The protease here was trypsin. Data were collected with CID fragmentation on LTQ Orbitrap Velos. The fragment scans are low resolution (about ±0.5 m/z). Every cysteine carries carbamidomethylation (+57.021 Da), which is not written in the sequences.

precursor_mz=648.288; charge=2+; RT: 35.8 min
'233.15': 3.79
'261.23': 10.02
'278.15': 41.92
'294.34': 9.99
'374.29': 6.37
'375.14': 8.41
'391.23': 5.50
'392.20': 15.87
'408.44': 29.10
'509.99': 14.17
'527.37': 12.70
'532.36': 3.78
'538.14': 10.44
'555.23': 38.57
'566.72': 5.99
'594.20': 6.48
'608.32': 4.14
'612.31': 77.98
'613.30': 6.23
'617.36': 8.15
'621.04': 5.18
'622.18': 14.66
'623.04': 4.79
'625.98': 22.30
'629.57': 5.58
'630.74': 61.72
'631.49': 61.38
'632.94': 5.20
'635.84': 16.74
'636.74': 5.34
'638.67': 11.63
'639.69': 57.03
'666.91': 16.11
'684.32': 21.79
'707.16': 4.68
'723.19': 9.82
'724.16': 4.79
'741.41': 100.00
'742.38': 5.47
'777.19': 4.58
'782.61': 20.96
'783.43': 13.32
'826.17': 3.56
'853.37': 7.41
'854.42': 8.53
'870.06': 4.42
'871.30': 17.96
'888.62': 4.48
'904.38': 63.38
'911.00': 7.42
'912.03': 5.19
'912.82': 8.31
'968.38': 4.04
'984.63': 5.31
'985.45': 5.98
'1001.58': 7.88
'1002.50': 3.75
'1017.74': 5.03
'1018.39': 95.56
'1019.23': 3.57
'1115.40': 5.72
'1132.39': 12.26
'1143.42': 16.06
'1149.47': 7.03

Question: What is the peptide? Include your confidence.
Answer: YNNYEGFNFK (very strong)

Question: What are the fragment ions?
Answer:
294.34 → y2
408.44 → y3
612.31 → y5
741.41 → y6
904.38 → y7
1018.39 → y8
509.99 → y8(2+)
278.15 → b2
392.20 → b3
684.32 → b5
1149.47 → b9
391.23 → y3-17
1115.40 → y9-17
261.23 → b2-17
374.29 → b3-18
375.14 → b3-17
538.14 → b4-17
871.30 → b7-17
985.45 → b8-17
555.23 → b4 or y4
1132.39 → y9 or b9-17
639.69 → precursor-18(2+)
613.30 → y5 isotope
742.38 → y6 isotope
1019.23 → y8 isotope

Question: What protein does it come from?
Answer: Protein HIR (BN1708_001854, A0A0G4KCQ2), residues 72 to 81; the same sequence is also encoded elsewhere (other genes: 5).

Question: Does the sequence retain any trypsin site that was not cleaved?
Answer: Count: 0.